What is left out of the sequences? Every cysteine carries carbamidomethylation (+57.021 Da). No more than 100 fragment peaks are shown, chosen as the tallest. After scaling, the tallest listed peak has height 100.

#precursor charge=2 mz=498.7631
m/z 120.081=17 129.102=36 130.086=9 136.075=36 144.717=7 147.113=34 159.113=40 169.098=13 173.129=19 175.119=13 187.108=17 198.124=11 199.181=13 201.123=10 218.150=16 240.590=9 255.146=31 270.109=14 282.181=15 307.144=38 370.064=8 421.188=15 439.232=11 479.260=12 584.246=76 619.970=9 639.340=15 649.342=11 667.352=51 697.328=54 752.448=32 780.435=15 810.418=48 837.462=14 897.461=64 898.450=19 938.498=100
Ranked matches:
* VSLLYNCK - firm
Modifications: only the fixed ones
Chemical formula: C44H73N11O13S
Theoretical neutral mass: 995.5110 Da
From protein: Alpha-1,3/1,6-mannosyltransferase ALG2 (LOC113499527, A0A7E5W5C0)
Position in protein: 298-305
Species: Trichoplusia ni
Observed mass: 995.512 Da
Matched peaks:
147.113,y1
307.144,y2
421.188,y3
584.246,y4
697.328,y5
810.418,y6
897.461,y7
187.108,b2
129.102,y1-H2O
130.086,y1-NH3
169.098,b2-H2O
282.181,b3-H2O
159.113,a2
173.129,internal SL-CO
201.123,internal SL
136.075,imm. Y

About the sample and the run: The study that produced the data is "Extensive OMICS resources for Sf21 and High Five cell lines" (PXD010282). Species in the dataset: Spodoptera frugiperda and Trichoplusia ni. The sample: strain: High Five; material: cells; extract: tryptic peptides, high pH reversed-phase prefractionated; method: MaxQuant Andromeda peak list, HCD FTMS. Digestion: trypsin. Multiply charged fragments may be listed at their singly charged m/z, since the data were charge-deconvoluted.